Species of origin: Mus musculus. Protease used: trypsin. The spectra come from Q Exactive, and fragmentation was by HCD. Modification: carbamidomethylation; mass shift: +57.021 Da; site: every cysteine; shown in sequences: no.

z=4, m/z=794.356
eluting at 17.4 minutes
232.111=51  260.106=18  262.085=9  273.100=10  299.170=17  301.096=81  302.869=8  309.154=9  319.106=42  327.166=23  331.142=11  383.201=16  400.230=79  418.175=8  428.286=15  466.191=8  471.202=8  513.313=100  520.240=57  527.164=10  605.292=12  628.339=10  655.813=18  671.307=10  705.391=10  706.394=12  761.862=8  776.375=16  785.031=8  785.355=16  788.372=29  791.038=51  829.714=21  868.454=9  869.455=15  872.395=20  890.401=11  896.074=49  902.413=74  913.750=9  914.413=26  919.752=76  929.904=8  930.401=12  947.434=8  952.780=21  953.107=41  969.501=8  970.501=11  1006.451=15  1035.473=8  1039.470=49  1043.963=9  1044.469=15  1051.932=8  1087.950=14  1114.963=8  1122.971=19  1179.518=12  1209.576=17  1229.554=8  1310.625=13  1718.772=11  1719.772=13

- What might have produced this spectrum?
  GTCVAAEDQRPINYCETGLHNCDIPQR (confidence 99%)

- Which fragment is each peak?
  232.111: CV-CO internal
260.106: CV internal
262.085: TC internal
301.096: b3-H2O
319.106: b3
331.142: CVA internal
383.201: y3-NH3
400.230: y3
418.175: b4
471.202: b5-H2O
513.313: y4
520.240: y8^2+
527.164: HNCD internal
605.292: y10^2+
628.339: y5
655.813: y11^2+
788.372: y6
791.038: y19^3+
872.395: y21^3+
896.074: y22^3+
902.413: y7
919.752: y23^3+
929.904: y15-H2O^2+
930.401: y15-H2O^2+ iso1
952.780: y24^3+
953.107: y24^3+ iso1
1039.470: y8
1209.576: y10
1310.625: y11

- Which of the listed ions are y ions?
  y3, y4, y5, y6, y7, y8, y10, y11, y19, y21, y22, y23 and y24.